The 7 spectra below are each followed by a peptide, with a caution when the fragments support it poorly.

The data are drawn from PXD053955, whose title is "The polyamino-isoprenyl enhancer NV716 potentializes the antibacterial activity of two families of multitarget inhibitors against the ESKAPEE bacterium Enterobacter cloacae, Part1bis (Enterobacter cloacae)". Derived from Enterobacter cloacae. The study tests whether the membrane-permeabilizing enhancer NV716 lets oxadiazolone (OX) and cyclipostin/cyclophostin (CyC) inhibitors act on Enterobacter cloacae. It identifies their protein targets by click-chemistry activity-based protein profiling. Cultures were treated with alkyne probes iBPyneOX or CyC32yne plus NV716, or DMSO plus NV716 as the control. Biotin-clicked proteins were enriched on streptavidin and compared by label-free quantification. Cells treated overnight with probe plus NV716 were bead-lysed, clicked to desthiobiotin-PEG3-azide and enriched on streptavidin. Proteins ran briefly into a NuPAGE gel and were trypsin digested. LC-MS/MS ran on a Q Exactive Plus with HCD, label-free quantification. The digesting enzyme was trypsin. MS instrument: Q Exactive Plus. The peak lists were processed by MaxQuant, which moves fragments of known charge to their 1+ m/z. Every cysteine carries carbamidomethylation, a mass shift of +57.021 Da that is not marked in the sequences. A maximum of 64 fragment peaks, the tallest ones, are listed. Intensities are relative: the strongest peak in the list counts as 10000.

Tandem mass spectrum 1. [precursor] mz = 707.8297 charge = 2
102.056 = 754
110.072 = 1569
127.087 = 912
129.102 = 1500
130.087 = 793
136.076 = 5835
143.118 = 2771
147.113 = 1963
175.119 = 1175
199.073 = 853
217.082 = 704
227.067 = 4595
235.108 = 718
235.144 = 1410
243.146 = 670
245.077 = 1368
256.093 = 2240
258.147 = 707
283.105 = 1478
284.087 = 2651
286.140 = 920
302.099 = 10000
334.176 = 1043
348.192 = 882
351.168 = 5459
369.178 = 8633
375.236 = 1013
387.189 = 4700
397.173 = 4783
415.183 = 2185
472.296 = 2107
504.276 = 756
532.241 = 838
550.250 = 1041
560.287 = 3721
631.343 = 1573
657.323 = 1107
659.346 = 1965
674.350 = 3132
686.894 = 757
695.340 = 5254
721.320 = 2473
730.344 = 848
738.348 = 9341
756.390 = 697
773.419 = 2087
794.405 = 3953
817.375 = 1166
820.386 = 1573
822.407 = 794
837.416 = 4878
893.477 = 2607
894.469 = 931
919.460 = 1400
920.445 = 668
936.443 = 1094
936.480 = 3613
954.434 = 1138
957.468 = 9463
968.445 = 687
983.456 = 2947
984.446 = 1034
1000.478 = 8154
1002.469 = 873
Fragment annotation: 147.113 y1 +K; 375.236 y3 +GK[Carbamyl]; 504.276 y4 +E; 738.348 y6 +SM[Oxidation]; 837.416 y7 +V; 1000.478 y8 +Y; 245.077 b2 +ED; 302.099 b3 +G; 415.183 b4 +I; 129.102 y1-H2O; 130.087 y1-NH3; 674.350 y6-CH4SO; 721.320 y6-NH3; 773.419 y7-CH4SO; 820.386 y7-NH3; 936.480 y8-CH4SO; 983.456 y8-NH3; 227.067 b2-H2O; 284.087 b3-H2O; 397.173 b4-H2O; 102.056 a1; 217.082 a2; 387.189 a4; 286.140 int DGI; 334.176 int GIY; 136.076 Imm-Y
Top hit: EDGIYVSM[Oxidation]EGK[Carbamyl]K
Estimated confidence: strong

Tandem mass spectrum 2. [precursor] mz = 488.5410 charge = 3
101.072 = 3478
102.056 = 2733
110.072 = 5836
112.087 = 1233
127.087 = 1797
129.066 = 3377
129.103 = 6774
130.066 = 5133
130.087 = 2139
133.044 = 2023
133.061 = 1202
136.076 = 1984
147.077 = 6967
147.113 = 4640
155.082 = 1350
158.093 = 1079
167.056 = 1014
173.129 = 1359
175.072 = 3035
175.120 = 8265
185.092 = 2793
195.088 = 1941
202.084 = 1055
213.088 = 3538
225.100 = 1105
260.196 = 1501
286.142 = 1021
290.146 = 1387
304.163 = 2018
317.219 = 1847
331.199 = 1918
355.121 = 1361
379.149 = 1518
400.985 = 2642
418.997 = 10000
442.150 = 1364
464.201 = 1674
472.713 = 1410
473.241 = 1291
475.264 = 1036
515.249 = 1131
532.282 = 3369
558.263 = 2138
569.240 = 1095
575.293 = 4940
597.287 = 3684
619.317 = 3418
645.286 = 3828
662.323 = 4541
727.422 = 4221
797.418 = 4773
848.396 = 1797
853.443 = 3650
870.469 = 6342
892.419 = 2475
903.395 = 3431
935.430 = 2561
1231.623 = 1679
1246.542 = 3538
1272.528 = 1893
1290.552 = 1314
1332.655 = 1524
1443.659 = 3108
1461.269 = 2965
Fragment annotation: 175.120 y1 +R; 290.146 y2 +D; 575.293 y5 +GGK[Carbamyl]; 662.323 y6 +S; 848.396 y7 +W; 935.430 y8 +S; 645.286 y11 2+ +CGH; 175.072 b2 +SS; 158.093 y1-NH3; 558.263 y5-NH3; 1272.528 y11-NH3; 147.077 a2; 202.084 int SGG; 355.121 int CGH; 442.150 int SCGH; 110.072 Imm-H; 112.087 Imm-R-NH3; 133.044 Imm-C(cam)
Top hit: SSCGHSWSGGK[Carbamyl]DR
Estimated confidence: moderate

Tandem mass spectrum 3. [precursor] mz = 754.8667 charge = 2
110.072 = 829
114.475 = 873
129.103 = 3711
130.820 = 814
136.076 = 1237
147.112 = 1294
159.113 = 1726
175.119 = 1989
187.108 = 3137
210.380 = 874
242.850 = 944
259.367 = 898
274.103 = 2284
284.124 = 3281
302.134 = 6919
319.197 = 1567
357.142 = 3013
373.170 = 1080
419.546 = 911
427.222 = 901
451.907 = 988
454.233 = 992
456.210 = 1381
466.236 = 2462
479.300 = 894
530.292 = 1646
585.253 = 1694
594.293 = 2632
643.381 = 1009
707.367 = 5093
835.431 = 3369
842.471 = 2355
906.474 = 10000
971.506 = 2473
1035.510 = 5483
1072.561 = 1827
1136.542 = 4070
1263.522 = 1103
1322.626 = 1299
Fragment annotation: 147.112 y1 +K; 319.197 y3 +AT; 466.236 y4 +M[Oxidation]; 594.293 y5 +Q; 707.367 y6 +I; 835.431 y7 +Q; 906.474 y8 +A; 1035.510 y9 +E; 1136.542 y10 +T; 1322.626 y12 +DA; 187.108 b2 +VS; 302.134 b3 +D; 373.170 b4 +A; 129.103 y1-H2O; 530.292 y5-CH4SO; 643.381 y6-CH4SO; 842.471 y8-CH4SO; 1072.561 y10-CH4SO; 284.124 b3-H2O; 456.210 b5-H2O; 585.253 b6-H2O; 159.113 a2; 274.103 int SDA
Top hit: VSDATEAQIQM[Oxidation]ATK
Estimated confidence: very strong

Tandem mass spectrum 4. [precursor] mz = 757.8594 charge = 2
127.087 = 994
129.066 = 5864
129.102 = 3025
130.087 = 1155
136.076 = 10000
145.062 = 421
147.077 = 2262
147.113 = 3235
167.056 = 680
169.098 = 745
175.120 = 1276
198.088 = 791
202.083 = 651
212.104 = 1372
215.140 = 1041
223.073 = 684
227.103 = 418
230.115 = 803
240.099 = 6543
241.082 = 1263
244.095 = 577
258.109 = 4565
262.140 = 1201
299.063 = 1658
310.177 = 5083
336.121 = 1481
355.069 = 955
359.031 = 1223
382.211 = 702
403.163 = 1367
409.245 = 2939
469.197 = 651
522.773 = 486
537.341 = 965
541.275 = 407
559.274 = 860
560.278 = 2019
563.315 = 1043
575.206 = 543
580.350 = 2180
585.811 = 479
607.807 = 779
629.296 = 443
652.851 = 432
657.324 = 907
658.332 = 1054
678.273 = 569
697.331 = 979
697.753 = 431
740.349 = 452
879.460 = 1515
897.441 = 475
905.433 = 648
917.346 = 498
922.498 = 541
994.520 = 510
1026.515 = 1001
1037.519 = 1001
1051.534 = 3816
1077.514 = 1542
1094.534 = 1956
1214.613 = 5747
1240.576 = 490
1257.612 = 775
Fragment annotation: 147.113 y1 +K; 310.177 y2 +Y; 409.245 y3 +V; 580.350 y4 +K[Carbamyl]; 922.498 y7 +DQV; 1037.519 y8 +D; 1094.534 y9 +G; 1257.612 y10 +Y; 258.109 b2 +EQ; 129.102 y1-H2O; 130.087 y1-NH3; 563.315 y4-NH3; 1077.514 y9-NH3; 1240.576 y10-NH3; 240.099 b2-H2O; 241.082 b2-NH3; 403.163 b3-H2O; 575.206 b5-H2O; 230.115 a2; 244.095 int DQ; 336.121 int YGD; 136.076 Imm-Y
Top hit: EQYGDDQVK[Carbamyl]VYK
Estimated confidence: strong

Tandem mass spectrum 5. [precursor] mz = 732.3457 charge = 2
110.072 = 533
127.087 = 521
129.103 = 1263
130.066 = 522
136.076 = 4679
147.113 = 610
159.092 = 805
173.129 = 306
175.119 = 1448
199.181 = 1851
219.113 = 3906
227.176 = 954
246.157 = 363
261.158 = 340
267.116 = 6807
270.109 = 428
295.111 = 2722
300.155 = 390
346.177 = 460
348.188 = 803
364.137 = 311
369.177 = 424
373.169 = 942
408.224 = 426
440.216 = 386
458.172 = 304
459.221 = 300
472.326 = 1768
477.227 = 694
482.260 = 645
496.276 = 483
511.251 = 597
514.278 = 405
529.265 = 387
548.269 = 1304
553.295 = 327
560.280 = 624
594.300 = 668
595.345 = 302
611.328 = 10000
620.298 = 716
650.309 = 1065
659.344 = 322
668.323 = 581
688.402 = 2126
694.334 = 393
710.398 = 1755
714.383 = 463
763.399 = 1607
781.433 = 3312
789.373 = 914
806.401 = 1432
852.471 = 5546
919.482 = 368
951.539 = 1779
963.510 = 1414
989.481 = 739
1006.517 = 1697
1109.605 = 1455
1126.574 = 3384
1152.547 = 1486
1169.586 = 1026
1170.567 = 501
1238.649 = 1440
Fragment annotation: 147.113 y1 +K; 261.158 y2 +N; 348.188 y3 +S; 477.227 y4 +E; 548.269 y5 +A; 806.401 y7 +SK[Carbamyl]; 919.482 y8 +L; 1006.517 y9 +S; 1169.586 y10 +Y; 295.111 b2 +YM; 458.172 b3 +Y; 129.103 y1-H2O; 459.221 y4-H2O; 789.373 y7-NH3; 989.481 y9-NH3; 1152.547 y10-NH3; 267.116 a2; 136.076 Imm-Y
Top hit: YMYSLSK[Carbamyl]AESNK
Estimated confidence: strong

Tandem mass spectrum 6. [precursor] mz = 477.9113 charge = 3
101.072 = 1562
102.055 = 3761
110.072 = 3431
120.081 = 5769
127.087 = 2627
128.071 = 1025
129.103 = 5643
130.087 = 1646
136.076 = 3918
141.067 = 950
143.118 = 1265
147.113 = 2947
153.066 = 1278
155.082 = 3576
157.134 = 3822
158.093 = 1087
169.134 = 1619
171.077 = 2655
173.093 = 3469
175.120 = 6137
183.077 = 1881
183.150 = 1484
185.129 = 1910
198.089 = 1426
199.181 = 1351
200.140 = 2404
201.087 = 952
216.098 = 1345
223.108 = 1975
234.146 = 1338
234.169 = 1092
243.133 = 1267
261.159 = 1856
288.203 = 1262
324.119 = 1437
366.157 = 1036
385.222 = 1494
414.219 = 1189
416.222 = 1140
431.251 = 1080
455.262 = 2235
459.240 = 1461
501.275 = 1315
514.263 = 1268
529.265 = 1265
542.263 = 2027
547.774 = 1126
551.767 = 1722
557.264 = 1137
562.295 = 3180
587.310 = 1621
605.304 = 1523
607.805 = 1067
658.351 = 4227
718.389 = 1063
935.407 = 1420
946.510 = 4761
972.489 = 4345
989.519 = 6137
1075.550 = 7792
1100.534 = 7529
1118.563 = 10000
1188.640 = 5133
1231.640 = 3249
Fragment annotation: 175.120 y1 +R; 605.304 y5; 989.519 y8 +LRD; 1118.563 y9 +E; 1231.640 y10 +L; 201.087 b2 +EA; 414.219 b7 2+; 158.093 y1-NH3; 972.489 y8-NH3; 183.077 b2-H2O; 102.055 a1; 173.093 a2; 385.222 int LRD; 514.263 int ELRD
Top hit: EALELRDGDK[Carbamyl]SR
Estimated confidence: very weak

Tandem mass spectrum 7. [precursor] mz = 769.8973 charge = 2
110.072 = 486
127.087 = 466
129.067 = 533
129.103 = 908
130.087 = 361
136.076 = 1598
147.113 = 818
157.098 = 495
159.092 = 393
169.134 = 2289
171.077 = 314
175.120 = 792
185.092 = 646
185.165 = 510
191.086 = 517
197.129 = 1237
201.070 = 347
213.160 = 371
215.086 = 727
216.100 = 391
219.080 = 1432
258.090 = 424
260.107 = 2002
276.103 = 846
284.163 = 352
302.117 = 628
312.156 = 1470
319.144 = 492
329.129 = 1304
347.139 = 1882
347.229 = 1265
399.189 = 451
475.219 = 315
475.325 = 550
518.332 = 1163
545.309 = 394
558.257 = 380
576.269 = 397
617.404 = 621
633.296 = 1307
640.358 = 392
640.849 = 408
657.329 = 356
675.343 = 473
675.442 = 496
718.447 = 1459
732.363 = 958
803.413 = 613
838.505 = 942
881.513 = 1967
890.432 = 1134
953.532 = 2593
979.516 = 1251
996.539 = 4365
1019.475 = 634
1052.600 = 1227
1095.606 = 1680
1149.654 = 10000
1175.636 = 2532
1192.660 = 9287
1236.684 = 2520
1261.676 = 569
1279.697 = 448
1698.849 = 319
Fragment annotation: 147.113 y1 +K; 347.229 y3 +SL; 518.332 y4 +K[Carbamyl]; 617.404 y5 +V; 718.447 y6 +T; 881.513 y7 +Y; 996.539 y8 +D; 1095.606 y9 +V; 1192.660 y10 +P; 1279.697 y11 +S; 129.067 b2 +AG; 260.107 b3 +M; 347.139 b4 +S; 129.103 y1-H2O; 130.087 y1-NH3; 979.516 y8-NH3; 1175.636 y10-NH3; 1261.676 y11-H2O; 329.129 b4-H2O; 319.144 a4; 157.098 int SP-CO; 169.134 int PV-CO; 185.092 int SP; 191.086 int MS-CO; 197.129 int PV; 201.070 int MS-H2O; 219.080 int MS; 258.090 int GMS-H2O; 276.103 int GMS; 284.163 int SPV; 312.156 int PVD; 399.189 int SPVD; 475.219 int PVDY; 576.269 int PVDYT; 136.076 Imm-Y
Top hit: AGMSPVDYTVK[Carbamyl]SLK
Estimated confidence: strong